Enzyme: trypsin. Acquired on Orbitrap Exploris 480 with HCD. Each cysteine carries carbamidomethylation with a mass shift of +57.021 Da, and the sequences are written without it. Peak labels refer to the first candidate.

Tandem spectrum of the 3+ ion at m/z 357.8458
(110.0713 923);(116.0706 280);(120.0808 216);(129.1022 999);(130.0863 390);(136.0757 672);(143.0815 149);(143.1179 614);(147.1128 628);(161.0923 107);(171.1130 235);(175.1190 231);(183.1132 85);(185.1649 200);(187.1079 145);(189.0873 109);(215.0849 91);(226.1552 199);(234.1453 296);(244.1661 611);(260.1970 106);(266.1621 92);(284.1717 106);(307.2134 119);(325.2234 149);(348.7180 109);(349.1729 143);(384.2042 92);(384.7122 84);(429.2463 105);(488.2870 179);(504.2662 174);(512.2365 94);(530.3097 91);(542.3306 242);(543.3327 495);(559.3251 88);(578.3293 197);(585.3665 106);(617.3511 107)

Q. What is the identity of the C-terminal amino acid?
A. K, lysine.

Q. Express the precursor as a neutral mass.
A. First m/z − 1.00728, then × 3: 1070.516 Da.

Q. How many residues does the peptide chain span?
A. 9 residues long.

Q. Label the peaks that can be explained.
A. 147.1128 (y(1) +K) | 284.1717 (y(2) +H) | 530.3097 (y(4) +FV) | 384.7122 (y(6) 2+ +TH) | 189.0873 (b(2) +ST) | 129.1022 (y(1)-H2O) | 130.0863 (y(1)-NH3) | 266.1621 (y(2)-H2O) | 161.0923 (a(2)) | 384.2042 (int HFV) | 110.0713 (imm H) | 120.0808 (imm F)

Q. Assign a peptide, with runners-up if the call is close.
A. STDTHFVHK
Assignment confidence: 0.99